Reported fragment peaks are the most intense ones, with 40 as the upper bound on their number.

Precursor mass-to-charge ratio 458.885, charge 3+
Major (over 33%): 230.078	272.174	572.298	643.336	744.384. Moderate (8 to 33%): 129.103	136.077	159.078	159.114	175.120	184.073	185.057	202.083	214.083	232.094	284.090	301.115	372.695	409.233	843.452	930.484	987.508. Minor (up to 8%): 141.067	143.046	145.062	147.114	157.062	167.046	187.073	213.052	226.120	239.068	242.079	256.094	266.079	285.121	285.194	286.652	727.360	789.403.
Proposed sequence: NDASGSVTAYHPR - very high, 99%
PTMs: none
Chemical formula: C57H87N19O21
Cleavages seen: 11 of 12
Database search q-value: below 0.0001
Protein match: HECT-type E3 ubiquitin transferase (LOC113492745, A0A7E5VD20)
Location: 390-402
Protein's organism: Trichoplusia ni
Residues whose order the peaks leave open: N1-D2
Assignments: 744.384 y(6) | 643.336 y(5) | 272.174 y(2) | 572.298 y(4) | 230.078 b(2) | 409.233 y(3) | 202.083 a(2) | 843.452 y(7) | 372.695 y(6)^2 | 136.077 immonium Y | 159.078 internal AS | 232.094 internal SGS | 175.120 y(1) | 987.508 y(9) | 284.090 b(3)-NH3 | 214.083 internal SGS-H2O | 301.115 b(3) | 930.484 y(8) | 213.052 b(2)-NH3 | 286.652 y(4)^2 | 187.073 internal DA | 145.062 internal SG | 727.360 y(6)-NH3 | 141.067 internal AS-H2O

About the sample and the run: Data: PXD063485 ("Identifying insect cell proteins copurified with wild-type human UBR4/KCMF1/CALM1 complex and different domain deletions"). The sample was sourced from Trichoplusia ni. Experimental condition: strain: High Five cells; material: purified recombinant human UBR4/KCMF1/CALM1 complex with copurified insect proteins; extract: HisTrap affinity and size-exclusion purification. Proteins were subjected to digestion with trypsin. Fragmentation: HCD; instrument: Orbitrap Exploris 480.